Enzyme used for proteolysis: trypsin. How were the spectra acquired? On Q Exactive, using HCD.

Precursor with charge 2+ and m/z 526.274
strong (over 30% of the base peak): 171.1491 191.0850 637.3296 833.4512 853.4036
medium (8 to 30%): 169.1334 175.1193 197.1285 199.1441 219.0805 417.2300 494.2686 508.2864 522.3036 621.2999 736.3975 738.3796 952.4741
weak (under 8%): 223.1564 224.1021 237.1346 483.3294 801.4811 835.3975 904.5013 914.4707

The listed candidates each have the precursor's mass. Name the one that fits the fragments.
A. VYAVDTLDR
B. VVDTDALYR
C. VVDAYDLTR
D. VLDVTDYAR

(B)
Counting the matched b and y ions gives 2 for A, 7 for B, 5 for C and 2 for D.

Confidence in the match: 0.99
What each peak is:
y1 175.1193
y4 522.3036
y5 637.3296
y6 738.3796
y7 853.4036
y8 952.4741
b2 199.1441
y7-18 835.3975
a2 171.1491